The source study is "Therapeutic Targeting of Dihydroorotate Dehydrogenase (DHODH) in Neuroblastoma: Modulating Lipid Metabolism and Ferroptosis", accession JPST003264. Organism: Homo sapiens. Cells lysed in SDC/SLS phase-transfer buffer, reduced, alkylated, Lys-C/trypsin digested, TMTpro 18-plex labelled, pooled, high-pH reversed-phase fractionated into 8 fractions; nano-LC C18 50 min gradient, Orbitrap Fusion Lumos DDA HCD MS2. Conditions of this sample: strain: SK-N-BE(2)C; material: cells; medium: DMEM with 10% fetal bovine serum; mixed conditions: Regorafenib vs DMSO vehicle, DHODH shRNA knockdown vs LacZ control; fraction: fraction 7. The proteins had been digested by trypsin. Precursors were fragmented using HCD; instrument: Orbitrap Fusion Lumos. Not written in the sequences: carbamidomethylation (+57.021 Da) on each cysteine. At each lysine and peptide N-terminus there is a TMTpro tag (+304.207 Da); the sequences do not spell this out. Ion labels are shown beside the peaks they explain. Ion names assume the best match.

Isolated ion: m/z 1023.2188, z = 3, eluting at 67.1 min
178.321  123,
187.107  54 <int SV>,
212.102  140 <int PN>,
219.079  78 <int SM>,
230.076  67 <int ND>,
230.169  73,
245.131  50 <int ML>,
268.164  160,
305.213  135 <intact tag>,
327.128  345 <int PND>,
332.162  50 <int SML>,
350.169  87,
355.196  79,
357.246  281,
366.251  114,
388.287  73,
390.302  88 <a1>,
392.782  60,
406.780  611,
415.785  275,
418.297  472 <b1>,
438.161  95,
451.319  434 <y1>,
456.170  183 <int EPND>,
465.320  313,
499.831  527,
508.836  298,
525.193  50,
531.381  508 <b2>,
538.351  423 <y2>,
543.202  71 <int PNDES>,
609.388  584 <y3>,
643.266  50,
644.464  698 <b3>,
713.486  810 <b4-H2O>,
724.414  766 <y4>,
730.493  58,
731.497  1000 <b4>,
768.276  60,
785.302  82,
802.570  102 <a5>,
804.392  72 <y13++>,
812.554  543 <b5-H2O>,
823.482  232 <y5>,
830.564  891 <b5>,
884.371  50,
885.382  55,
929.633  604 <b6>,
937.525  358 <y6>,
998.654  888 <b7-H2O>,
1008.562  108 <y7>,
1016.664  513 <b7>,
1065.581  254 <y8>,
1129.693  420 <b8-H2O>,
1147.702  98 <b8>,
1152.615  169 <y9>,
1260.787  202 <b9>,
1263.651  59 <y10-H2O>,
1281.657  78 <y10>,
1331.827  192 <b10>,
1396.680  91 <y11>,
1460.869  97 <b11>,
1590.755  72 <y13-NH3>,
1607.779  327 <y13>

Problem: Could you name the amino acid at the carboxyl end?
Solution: K (lysine).

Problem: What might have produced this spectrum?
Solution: ILLSVVSMLAEPNDESGANVDASK 0.99

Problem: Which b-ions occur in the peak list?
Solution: b1, b2, b3, b4, b5, b6, b7, b8, b9, b10 and b11.